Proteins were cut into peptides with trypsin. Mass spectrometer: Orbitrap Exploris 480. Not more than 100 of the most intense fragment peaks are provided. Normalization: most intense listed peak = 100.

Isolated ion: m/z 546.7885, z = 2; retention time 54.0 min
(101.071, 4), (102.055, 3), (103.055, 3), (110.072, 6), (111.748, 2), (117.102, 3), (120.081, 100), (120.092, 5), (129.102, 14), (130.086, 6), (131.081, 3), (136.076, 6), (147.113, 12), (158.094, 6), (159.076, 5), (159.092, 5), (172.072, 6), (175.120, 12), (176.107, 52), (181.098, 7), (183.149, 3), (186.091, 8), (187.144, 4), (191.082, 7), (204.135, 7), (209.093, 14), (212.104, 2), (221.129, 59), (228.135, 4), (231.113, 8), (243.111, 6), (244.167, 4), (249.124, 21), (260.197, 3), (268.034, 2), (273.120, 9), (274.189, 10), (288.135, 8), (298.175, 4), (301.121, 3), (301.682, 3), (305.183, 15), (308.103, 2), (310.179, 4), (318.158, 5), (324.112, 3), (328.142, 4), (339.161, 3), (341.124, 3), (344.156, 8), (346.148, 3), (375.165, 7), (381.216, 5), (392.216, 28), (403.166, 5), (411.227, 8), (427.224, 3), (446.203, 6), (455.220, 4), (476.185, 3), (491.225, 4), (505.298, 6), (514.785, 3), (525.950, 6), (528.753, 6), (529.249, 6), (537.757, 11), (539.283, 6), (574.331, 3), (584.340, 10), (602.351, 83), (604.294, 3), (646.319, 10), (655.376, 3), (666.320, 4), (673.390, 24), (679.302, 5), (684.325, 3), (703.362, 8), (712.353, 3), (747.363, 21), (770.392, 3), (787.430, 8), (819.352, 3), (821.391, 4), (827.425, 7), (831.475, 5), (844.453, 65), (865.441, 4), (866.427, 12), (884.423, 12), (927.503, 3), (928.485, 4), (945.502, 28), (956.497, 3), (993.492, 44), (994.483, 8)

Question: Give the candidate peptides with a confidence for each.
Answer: FTGNAPLSTGK, confident, 99%

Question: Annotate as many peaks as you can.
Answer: 120.08 -> immonium F, 602.35 -> y6, 844.45 -> y9, 221.13 -> a2, 945.50 -> y10, 392.22 -> y4, 673.39 -> y7, 249.12 -> b2, 305.18 -> y3, 129.10 -> y1-H2O, 147.11 -> y1, 584.34 -> y6-H2O, 273.12 -> internal TGN, 787.43 -> y8, 344.16 -> internal TGNA, 231.11 -> b2-H2O, 288.14 -> b3-H2O, 204.14 -> y2, 827.43 -> y9-NH3, 243.11 -> internal GNA, 130.09 -> y1-NH3, 172.07 -> internal GN, 505.30 -> y5, 403.17 -> b4-NH3, 159.08 -> internal TG, 298.18 -> internal PLS, 491.23 -> b5, 301.68 -> y6²⁺, 655.38 -> y7-H2O, 131.08 -> internal TG-CO

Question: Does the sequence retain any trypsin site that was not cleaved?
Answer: Count: 0.